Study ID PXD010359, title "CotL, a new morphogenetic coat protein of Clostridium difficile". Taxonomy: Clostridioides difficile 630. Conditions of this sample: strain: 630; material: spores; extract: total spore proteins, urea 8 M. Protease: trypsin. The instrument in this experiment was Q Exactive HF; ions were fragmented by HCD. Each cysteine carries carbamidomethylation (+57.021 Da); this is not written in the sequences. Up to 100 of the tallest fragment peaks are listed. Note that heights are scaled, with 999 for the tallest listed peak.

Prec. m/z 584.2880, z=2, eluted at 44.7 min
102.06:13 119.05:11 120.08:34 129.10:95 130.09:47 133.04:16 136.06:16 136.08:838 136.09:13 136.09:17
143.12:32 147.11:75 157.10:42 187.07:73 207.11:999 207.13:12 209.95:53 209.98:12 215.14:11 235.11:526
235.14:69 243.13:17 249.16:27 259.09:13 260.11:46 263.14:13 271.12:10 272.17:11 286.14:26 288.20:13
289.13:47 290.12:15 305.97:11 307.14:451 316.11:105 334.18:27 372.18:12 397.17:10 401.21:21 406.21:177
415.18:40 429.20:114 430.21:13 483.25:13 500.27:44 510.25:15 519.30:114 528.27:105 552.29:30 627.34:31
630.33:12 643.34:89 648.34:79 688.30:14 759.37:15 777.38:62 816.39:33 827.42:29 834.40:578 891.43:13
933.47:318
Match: AYVGEELVCK [near certain, 99%]
Matched intensity: 87%; Bond coverage: 8 of 9; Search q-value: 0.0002; Protein match: 3-hydroxyacyl-[acyl-carrier-protein] dehydratase FabZ (fabZ, Q18CL9); Position in protein: 123-132
Peak annotations: 102.06 immonium E, 129.10 y1-H2O, 130.09 y1-NH3, 133.04 immonium C(cam), 136.08 immonium Y, 147.11 y1, 157.10 internal VG, 187.07 internal GE, 207.11 a2, 215.14 internal EL-CO, 235.11 b2, 235.14 internal YV-CO, 243.13 internal EL, 259.09 internal EE, 260.11 internal VC, 263.14 internal YV, 286.14 internal VGE, 290.12 y2-NH3, 307.14 y2, 316.11 internal GEE, 334.18 b3, 372.18 internal EEL, 406.21 y3, 415.18 internal VGEE, 429.20 internal GEEL, 519.30 y4, 630.33 y5-H2O, 648.34 y5, 759.37 y6-H2O, 777.38 y6, 816.39 y7-H2O, 834.40 y7, 933.47 y8